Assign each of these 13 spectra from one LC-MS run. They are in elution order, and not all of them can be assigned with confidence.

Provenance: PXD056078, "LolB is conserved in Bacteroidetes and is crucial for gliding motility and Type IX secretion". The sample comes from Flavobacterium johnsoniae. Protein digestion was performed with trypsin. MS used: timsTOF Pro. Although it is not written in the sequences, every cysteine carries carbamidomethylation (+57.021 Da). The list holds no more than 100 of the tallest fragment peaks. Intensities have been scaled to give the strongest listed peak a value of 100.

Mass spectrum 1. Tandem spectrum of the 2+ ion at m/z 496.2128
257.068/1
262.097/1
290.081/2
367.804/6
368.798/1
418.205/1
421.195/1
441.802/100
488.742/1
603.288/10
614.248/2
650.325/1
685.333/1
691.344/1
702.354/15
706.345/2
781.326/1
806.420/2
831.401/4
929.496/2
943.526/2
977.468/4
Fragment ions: 418.21 (y3), 603.29 (y5), 702.35 (y6), 831.40 (y7), 290.08 (b2), 685.33 (y6-NH3)
Putative peptide: CEVNAENR - 99%
PTMs: only the fixed ones | Molecular formula: C37H62N14O16S | Intensity explained: 21% | Protein's organism: Flavobacterium johnsoniae | Measured neutral mass: 990.411 Da

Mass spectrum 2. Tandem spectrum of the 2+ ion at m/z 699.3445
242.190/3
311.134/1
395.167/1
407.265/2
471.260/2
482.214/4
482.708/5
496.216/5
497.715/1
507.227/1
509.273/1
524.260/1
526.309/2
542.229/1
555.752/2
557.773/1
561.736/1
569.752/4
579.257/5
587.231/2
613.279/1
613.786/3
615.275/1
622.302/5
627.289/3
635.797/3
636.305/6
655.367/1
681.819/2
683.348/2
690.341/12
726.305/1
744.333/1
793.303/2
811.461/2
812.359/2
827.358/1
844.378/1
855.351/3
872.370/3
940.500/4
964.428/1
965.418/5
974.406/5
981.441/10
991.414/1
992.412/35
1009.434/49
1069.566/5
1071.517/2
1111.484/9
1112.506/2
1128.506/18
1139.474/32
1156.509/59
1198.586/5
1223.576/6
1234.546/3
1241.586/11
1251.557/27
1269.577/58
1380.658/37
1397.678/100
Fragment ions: none made
Putative peptide: unassigned
Measured neutral mass: 1396.674 Da

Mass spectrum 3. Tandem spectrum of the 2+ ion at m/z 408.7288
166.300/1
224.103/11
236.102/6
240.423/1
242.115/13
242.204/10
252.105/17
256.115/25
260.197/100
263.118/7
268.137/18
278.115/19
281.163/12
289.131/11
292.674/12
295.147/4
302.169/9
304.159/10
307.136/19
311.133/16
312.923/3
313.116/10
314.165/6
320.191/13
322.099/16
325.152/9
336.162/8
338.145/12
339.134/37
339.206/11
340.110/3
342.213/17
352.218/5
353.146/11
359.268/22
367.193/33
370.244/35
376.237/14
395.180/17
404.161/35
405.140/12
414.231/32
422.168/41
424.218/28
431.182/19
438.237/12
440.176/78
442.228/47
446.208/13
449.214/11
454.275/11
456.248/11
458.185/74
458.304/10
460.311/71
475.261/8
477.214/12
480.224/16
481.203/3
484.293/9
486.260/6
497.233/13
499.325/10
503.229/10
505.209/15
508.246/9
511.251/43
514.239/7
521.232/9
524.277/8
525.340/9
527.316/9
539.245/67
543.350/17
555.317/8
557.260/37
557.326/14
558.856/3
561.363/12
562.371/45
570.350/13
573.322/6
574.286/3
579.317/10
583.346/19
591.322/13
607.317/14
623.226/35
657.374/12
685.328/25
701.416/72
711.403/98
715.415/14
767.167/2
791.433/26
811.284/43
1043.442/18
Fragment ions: 260.20 (y2), 359.27 (y3), 460.31 (y4), 543.35 (y5), 701.42 (y7), 458.19 (b5), 557.26 (b6), 525.34 (y5-H2O), 342.21 (y7-H2O++), 339.13 (b4-H2O), 440.18 (b5-H2O), 539.25 (b6-H2O), 224.10 (int(GTT[Dehydrated]-H2O)), 242.12 (int(GTT[Dehydrated]))
Putative peptide: DGTT[Dehydrated]TVLK - 70%; or DGT[Dehydrated]TTVLK - 15%
These differ only in where the modification sits.
Measured neutral mass: 815.443 Da

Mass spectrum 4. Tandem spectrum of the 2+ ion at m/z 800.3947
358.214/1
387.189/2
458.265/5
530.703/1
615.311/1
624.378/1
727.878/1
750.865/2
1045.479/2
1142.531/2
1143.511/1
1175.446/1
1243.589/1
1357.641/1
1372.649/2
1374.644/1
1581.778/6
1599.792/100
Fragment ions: 615.31 (y6), 1045.48 (y10), 1142.53 (y11), 1243.59 (y12), 1372.65 (y13), 750.87 (y14++), 458.27 (b4), 1599.79 (precursor)
Putative peptide: VKETPSLDDAGN[Deamidated]QPK - 55%; or VKETPSLDDAGNQ[Deamidated]PK - 30%
These differ only in where the modification sits.
Measured neutral mass: 1598.775 Da

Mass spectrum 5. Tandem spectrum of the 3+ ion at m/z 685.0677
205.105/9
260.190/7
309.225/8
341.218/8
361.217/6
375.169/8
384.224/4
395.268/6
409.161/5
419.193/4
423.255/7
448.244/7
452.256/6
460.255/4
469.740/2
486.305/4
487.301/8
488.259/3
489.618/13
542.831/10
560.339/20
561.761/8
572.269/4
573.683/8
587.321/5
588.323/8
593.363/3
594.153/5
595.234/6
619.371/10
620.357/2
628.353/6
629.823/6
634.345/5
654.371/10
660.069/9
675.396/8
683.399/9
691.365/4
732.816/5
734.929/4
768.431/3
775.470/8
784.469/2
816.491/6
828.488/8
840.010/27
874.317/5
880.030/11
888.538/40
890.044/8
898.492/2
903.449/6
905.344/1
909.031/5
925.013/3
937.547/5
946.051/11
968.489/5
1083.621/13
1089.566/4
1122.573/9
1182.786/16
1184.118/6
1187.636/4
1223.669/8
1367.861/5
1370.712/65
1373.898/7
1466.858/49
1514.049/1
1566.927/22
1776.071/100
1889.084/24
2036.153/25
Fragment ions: none made
Putative peptide: no reliable match
Measured neutral mass: 2052.181 Da

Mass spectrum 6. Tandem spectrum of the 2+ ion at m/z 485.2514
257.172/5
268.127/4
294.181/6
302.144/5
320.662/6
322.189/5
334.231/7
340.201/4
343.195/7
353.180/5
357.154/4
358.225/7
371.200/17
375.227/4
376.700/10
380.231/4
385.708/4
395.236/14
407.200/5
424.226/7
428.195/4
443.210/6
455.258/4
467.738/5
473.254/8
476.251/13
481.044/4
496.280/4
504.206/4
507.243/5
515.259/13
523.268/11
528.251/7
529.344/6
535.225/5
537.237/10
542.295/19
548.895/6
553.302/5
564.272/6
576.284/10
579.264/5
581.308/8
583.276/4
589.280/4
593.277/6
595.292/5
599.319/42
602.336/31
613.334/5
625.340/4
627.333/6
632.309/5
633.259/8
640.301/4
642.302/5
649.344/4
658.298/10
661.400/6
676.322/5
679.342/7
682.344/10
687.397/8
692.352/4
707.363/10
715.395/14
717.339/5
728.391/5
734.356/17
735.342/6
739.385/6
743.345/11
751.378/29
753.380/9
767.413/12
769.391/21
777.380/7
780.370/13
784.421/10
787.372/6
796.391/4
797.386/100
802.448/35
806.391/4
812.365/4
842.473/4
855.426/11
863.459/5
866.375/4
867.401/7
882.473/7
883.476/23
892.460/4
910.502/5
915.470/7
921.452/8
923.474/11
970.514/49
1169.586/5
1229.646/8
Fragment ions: 294.18 (y2), 395.24 (y3), 542.30 (y4), 599.32 (y5), 682.34 (y6), 769.39 (y7), 882.47 (y8), 676.32 (b7), 581.31 (y5-H2O), 751.38 (y7-H2O), 353.18 (b4-H2O), 476.25 (precursor-H2O++)
Putative peptide: SIST[Dehydrated]GFTFK - 75%; or SIS[Dehydrated]TGFTFK - 15%
These differ only in where the modification sits.
Measured neutral mass: 968.488 Da

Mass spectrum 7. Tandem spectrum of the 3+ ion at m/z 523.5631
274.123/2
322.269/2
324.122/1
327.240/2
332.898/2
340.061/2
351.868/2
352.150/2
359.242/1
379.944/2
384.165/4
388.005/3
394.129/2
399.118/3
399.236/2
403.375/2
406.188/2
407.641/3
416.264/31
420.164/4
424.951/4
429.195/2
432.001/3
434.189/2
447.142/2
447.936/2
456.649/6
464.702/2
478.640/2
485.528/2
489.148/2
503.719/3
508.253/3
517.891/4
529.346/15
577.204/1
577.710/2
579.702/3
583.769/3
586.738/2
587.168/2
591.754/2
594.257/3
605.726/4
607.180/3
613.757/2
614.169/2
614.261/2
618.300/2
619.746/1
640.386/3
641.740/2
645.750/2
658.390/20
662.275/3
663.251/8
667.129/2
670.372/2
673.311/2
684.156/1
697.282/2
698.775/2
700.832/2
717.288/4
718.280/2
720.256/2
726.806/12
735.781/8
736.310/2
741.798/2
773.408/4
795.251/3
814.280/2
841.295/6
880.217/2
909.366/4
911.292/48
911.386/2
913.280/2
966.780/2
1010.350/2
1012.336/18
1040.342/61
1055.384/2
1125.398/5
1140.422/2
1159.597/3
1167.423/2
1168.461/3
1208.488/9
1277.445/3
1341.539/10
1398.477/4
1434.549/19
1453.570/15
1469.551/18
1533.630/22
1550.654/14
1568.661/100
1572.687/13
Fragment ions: 359.24 (y3), 416.26 (y4), 529.35 (y5), 658.39 (y6), 773.41 (y7), 613.76 (y10++), 1341.54 (y11), 911.29 (b7), 1040.34 (b8), 399.24 (y4-NH3), 640.39 (y6-H2O), 909.37 (y8-NH3), 1208.49 (y10-H2O), 662.28 (y11-H2O++), 726.81 (y12-NH3++), 1012.34 (a8), 517.89 (precursor-NH3+++), 614.26 (y10++ isotope)
Putative peptide: VQDWNDDEIGAIR, carrying a potassium ion in place of a proton (+37.956 Da) at an undetermined site - 90%
Protein's organism: Flavobacterium johnsoniae | Measured neutral mass: 1567.667 Da

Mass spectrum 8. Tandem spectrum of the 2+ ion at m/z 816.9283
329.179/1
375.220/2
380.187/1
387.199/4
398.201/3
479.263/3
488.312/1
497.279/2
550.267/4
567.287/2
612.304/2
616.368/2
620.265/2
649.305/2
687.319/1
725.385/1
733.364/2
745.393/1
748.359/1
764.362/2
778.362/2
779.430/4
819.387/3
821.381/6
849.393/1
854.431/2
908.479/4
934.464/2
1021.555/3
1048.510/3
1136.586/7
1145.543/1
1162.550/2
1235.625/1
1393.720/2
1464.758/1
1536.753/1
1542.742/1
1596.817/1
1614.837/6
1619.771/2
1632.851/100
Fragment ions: 375.22 (y3), 488.31 (y4), 616.37 (y5), 779.43 (y6), 908.48 (y7), 1021.56 (y8), 1136.59 (y9), 1393.72 (y12), 1464.76 (y13), 398.20 (b5), 497.28 (b6), 612.30 (b7), 725.39 (b8), 854.43 (b9), 1145.54 (b11), 380.19 (b5-H2O), 479.26 (b6-H2O), 1632.85 (precursor)
Putative peptide: PAAGTVDIEYQLVEK - 99%
PTMs: none | Molecular formula: C73H117N17O25 | Intensity explained: 73% | Measured neutral mass: 1631.842 Da

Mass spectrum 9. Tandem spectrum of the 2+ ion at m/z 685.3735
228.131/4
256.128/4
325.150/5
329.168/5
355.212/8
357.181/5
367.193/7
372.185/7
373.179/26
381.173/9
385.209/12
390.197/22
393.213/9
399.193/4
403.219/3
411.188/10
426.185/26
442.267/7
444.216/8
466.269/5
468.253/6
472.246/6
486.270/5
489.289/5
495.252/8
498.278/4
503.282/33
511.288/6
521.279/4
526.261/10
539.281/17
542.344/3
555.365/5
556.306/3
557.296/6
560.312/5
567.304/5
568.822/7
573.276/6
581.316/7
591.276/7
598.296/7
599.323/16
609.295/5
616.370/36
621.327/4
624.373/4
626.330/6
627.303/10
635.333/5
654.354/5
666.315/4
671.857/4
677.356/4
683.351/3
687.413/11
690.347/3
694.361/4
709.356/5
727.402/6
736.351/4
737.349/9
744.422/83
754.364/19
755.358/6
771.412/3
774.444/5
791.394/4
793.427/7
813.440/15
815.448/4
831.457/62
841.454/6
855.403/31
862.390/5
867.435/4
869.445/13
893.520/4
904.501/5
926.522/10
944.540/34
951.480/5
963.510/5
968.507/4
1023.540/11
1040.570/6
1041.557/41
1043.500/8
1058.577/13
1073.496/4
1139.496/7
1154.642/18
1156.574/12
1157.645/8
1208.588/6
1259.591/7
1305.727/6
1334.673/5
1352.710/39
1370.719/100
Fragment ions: 390.20 (y3), 503.28 (y4), 616.37 (y5), 744.42 (y7), 831.46 (y8), 944.54 (y9), 1058.58 (y10), 539.28 (b5), 754.36 (b8), 372.19 (y3-H2O), 727.40 (y7-NH3), 813.44 (y8-H2O), 926.52 (y9-H2O), 1040.57 (y10-H2O), 1041.56 (y10-NH3), 1154.64 (y11-NH3), 635.33 (y12-NH3++), 609.30 (b6-NH3), 666.32 (b7-NH3), 736.35 (b8-H2O), 737.35 (b8-NH3), 963.51 (b10-NH3), 511.29 (a5)
Putative peptide: T[Dehydrated]DLNLSGALIQDK - 50%; or TD[Dehydrated]LNLSGALIQDK - 35%
These differ only in where the modification sits.
Measured neutral mass: 1368.732 Da

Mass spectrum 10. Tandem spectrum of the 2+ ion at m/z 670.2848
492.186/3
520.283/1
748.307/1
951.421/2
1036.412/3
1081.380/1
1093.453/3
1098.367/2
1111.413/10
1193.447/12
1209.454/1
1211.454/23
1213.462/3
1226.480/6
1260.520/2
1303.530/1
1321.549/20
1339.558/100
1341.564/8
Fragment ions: 520.28 (y4), 1226.48 (y9), 1193.45 (b9), 1093.45 (y8-H2O), 1209.45 (y9-NH3), 1339.56 (precursor)
Putative peptide: IDQFYDMIEK with a calcium ion in place of two protons (+37.947 Da) (unlocalised) - 40%
Measured neutral mass: 1338.555 Da

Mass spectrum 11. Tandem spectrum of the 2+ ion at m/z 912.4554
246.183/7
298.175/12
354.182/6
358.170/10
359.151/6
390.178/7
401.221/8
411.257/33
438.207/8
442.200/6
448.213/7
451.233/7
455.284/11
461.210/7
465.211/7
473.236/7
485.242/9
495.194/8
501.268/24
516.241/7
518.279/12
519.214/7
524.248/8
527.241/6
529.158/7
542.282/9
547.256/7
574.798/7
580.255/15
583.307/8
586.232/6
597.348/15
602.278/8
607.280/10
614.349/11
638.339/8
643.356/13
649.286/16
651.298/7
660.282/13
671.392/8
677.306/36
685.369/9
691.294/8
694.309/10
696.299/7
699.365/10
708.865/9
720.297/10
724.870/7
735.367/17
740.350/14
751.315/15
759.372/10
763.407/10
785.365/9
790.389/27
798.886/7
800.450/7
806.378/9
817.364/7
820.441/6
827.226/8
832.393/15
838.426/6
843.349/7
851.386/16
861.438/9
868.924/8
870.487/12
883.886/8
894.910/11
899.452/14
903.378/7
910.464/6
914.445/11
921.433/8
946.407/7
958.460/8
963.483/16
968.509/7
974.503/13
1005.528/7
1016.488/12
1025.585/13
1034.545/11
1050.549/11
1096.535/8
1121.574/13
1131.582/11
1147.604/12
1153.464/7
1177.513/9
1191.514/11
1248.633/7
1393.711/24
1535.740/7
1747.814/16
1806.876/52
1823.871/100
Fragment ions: 677.31 (y7), 790.39 (y8), 861.44 (y9), 974.50 (y10), 607.28 (b5), 694.31 (b6), 751.32 (b7), 963.48 (b9), 1147.60 (b11), 660.28 (y7-NH3), 832.39 (b8-H2O), 1016.49 (b10-H2O)
Putative peptide: LDYTNSGVIAIENGSLTG - 90%
PTMs: none | Molecular formula: C78H126N20O30 | Intensity explained: 16% | Protein's organism: Flavobacterium johnsoniae | Measured neutral mass: 1822.896 Da

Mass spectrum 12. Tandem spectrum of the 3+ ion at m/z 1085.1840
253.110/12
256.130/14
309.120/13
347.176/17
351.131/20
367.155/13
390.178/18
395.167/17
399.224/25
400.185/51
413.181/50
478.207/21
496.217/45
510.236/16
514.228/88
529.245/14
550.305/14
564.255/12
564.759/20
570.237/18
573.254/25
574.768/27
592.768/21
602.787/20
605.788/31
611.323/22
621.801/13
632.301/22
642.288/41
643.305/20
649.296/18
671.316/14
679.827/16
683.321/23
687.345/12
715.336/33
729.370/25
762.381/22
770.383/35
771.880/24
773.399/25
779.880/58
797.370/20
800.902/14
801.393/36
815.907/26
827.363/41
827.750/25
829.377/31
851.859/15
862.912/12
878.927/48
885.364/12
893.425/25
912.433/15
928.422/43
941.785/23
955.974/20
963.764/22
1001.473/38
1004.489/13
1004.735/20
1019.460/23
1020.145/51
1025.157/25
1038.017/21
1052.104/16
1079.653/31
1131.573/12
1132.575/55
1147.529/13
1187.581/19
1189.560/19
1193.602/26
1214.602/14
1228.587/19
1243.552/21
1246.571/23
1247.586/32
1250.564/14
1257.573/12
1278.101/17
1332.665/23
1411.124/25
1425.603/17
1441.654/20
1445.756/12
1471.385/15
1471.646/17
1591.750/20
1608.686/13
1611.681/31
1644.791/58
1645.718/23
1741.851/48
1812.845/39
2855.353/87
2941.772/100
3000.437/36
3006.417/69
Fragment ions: 400.19 (y3), 642.29 (y5), 827.36 (y7), 928.42 (y8), 1257.57 (y11), 1441.65 (y13), 413.18 (b4), 514.23 (b5), 829.38 (b8), 1246.57 (b12), 1644.79 (b16), 1741.85 (b17), 1812.85 (b18), 510.24 (y4-H2O), 1591.75 (y15-H2O), 309.12 (b3-NH3), 395.17 (b4-H2O), 496.22 (b5-H2O), 912.43 (b9-H2O), 801.39 (a8), 256.13 (int(SPA)), 390.18 (int(NQF)), 399.22 (int(PTLS)), 632.30 (int(PAFTNT))
Putative peptide: NNPSTPAFTNTTPTLSPAPSTDLTNANQFAY - 90%
PTMs: none | Molecular formula: C142H213N37O51 | Intensity explained: 30% | Protein's organism: Flavobacterium johnsoniae | Measured neutral mass: 3252.530 Da

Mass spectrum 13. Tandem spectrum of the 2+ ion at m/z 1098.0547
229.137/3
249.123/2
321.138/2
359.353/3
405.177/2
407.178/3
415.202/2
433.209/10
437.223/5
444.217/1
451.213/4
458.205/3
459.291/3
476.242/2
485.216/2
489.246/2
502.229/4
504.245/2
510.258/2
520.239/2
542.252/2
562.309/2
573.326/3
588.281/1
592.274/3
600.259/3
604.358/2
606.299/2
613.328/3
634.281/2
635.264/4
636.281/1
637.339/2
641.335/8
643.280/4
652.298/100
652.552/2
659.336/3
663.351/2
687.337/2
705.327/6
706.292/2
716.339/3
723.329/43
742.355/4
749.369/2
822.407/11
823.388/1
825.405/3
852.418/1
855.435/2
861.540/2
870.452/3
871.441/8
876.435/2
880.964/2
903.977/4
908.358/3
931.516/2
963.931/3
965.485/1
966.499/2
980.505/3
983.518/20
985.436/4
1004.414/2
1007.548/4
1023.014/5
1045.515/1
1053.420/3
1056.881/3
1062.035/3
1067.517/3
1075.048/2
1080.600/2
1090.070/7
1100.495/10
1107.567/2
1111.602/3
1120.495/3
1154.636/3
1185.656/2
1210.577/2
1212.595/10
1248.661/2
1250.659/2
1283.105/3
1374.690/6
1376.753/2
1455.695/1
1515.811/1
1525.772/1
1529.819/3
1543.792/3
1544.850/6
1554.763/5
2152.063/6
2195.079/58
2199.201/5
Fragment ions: 321.14 (y3), 652.30 (y6), 723.33 (y7), 822.41 (y8), 1212.60 (y11), 1554.76 (y14), 542.25 (b6), 641.34 (b7), 983.52 (b10), 1543.79 (b15), 634.28 (y6-H2O), 635.26 (y6-NH3), 705.33 (y7-H2O), 706.29 (y7-NH3), 437.22 (b5-H2O), 852.42 (b9-H2O), 966.50 (b10-NH3), 1525.77 (b15-H2O), 613.33 (a7), 1515.81 (a15), 249.12 (int(FT)), 433.21 (int(PSFT)), 520.24 (int(PSFTS))
Putative peptide: GAPQTSVTQILNYVAPSFTSN - 90%
PTMs: none | Molecular formula: C97H151N25O33 | Intensity explained: 47% | Measured neutral mass: 2194.095 Da